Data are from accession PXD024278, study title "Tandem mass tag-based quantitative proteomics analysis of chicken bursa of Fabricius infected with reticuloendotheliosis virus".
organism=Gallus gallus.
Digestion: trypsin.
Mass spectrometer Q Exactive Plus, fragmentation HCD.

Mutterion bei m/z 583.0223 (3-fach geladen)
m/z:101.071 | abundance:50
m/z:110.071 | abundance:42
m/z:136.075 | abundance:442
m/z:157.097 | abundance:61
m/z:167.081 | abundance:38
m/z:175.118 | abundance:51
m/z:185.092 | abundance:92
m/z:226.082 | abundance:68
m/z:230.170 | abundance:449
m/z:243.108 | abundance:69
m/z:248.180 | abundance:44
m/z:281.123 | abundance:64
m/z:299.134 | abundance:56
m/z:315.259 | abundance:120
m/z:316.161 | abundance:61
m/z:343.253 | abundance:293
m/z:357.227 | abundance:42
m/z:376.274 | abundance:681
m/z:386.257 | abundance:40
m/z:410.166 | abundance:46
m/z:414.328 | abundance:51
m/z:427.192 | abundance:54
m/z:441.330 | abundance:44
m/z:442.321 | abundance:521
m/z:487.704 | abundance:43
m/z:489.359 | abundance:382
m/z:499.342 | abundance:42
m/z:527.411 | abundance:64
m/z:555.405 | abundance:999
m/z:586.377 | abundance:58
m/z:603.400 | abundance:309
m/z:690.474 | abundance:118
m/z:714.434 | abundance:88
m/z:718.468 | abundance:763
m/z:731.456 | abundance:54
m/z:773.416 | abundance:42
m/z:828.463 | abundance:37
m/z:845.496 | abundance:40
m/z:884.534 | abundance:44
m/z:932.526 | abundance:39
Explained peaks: y1 +K[TMT6plex] at 376.274; y2 +L at 489.359; y3 +N at 603.400; y4 +Q at 731.456; y5 +N at 845.496; y6 +S at 932.526; b1 +[TMT6plex]-I at 343.253; b2 +V at 442.321; b3 +L at 555.405; b4 +Y at 718.468; y3-17 at 586.377; y4-17 at 714.434; b6-18 at 884.534; a1 at 315.259; a2 at 414.328; a3 at 527.411; a4 at 690.474; int(PS-28) at 157.097; int(PS-18) at 167.081; int(PS) at 185.092; int(NQ) at 243.108; int(PSN-18) at 281.123; int(PSN) at 299.134; int(PSNQ) at 427.192; imm(Q) at 101.071; imm(Y) at 136.075; intact tag at 230.170
Interpretation: [TMT6plex]-IVLYPSNQNLK[TMT6plex] (confidence 99%)
Modifications: a TMT 6/10/11-plex tag on the N-terminus and a TMT 6/10/11-plex tag on K11; Precursor mass error: +0.3 ppm; Cleavages seen: 10 of 10; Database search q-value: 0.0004; Measured neutral mass: 1746.045 Da; Order not fixed by the main ion series: none